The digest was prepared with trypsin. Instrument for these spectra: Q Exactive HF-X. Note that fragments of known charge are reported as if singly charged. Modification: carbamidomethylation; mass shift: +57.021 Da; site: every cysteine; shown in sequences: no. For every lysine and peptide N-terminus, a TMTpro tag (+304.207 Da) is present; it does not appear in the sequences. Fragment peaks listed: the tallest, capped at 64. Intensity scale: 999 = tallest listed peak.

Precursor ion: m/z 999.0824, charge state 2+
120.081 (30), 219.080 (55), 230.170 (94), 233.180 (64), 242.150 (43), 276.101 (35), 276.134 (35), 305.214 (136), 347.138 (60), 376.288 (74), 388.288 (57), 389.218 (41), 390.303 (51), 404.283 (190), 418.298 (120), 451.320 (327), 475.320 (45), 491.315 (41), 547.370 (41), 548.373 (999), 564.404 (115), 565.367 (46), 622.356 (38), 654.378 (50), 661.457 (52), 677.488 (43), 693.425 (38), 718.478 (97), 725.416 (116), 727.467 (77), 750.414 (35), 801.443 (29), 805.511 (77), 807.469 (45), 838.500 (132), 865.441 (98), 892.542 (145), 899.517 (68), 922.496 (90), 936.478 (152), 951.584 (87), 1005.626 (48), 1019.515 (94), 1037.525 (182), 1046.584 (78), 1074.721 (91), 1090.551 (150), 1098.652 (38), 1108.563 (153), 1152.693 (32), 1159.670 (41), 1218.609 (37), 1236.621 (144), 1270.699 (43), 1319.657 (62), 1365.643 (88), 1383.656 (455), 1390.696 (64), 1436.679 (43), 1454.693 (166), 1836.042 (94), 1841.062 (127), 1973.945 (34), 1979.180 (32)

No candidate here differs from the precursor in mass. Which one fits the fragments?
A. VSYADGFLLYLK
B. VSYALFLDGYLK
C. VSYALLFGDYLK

C - VSYALLFGDYLK.

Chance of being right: 99%
Interpreted peaks: 120.081 is immonium F | 305.214 is intact tag | 376.288 is a1 | 404.283 is b1 | 451.320 is y1 | 491.315 is b2 | 564.404 is y2 | 654.378 is b3 | 725.416 is b4 | 727.467 is y3 | 838.500 is b5 | 899.517 is y5 | 951.584 is b6 | 1046.584 is y6 | 1098.652 is b7 | 1159.670 is y7 | 1270.699 is b9